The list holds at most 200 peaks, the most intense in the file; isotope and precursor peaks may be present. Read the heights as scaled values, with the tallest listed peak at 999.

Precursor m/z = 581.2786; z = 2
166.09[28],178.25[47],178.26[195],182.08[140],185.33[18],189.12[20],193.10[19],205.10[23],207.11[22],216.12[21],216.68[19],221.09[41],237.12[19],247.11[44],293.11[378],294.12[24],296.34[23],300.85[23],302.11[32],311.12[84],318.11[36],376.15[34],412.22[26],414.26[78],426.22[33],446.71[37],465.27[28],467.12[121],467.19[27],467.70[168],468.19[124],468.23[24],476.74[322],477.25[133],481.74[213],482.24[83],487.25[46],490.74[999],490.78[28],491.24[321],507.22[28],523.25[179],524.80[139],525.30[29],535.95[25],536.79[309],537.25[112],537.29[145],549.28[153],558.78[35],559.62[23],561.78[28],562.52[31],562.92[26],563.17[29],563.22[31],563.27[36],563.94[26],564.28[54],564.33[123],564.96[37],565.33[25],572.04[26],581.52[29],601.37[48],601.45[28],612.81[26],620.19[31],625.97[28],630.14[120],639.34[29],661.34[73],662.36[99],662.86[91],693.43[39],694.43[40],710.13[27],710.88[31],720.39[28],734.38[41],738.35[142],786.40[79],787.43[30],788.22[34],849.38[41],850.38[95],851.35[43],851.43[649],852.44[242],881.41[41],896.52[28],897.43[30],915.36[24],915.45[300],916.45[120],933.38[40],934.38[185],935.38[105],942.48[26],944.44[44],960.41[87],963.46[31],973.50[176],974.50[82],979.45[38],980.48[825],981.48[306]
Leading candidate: VM[Oxidation]EKSFLEY
Match confidence: 99%
Also possible: -
Mods: oxidation on M2
Monoisotopic mass: 1160.5424 Da
Error: +0.2 ppm
Cleavages seen: 5 of 8
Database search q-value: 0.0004
Protein: Ubiquitin-conjugating enzyme E2 Z (UBE2Z, Q9H832)
Protein positions: 270-278
Taxon: Homo sapiens
Residues whose order the peaks leave open: V1-M2, K4-F6
What each peak is:
* 182.08 = y1
* 247.11 = b2
* 293.11 = y2-18
* 294.12 = y2-18 M+1
* 311.12 = y2
* 376.15 = b3
* 426.22 = b7(2+)
* 481.74 = b8-18(2+)
* 482.24 = b8-18(2+) M+1
* 490.74 = b8(2+)
* 491.24 = b8(2+) M+1
* 549.28 = parent-64(2+)
* 738.35 = b6
* 786.40 = y6
* 787.43 = b7-64
* 851.43 = b7
* 852.44 = b7 M+1
* 897.43 = y7-18
* 915.45 = y7
* 916.45 = y7 M+1
* 980.48 = b8
* 981.48 = b8 M+1

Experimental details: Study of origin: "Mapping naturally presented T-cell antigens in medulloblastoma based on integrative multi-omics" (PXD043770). Sample origin: Homo sapiens. Conditions of this sample: material: brain tumor tissue; clinical group: medulloblastoma; extract: HLA class I immunoprecipitation (W6/32). Enzyme field: none; sample not digested. These are CID spectra acquired on Orbitrap Fusion Lumos.